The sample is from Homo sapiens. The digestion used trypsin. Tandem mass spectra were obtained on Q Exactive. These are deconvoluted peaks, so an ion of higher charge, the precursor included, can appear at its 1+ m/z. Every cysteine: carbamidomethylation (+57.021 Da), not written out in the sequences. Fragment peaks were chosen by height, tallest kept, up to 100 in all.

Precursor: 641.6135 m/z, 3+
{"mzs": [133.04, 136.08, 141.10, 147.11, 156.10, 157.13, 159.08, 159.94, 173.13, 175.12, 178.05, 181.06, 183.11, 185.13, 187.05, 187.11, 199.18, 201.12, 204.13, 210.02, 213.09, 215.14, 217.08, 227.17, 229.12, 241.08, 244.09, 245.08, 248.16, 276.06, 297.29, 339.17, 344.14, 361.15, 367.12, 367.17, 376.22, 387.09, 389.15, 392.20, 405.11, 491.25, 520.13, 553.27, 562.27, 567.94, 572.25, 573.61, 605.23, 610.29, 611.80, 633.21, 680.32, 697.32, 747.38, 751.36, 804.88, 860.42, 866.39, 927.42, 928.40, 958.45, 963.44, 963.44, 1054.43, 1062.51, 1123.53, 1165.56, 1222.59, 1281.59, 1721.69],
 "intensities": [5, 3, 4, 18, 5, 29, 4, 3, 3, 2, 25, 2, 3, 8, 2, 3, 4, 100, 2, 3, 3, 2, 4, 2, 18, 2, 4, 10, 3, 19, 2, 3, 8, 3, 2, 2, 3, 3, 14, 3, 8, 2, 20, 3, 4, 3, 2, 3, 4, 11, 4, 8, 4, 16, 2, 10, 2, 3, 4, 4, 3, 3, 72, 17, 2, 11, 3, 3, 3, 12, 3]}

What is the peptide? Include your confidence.
DIDECDIVPDACKGGMK (firm, 98%)

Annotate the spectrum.
a2	201.12
y9	963.44
int. DECD	520.13
int. CD	276.06
b2	229.12
y1	147.11
int. CDI	389.15
y10	1062.51
y7	751.36
int. DE	245.08
b3	344.14
b5	633.21
int. DEC	405.11
imm C(cam)	133.04
y8	866.39
a5	605.23
int. DE-CO	217.08
y6	680.32
int. PD	213.09
int. DEC-H2O	387.09
y4	392.20
int. PDACK	572.25

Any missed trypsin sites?
Number missed: 1, directly after K13.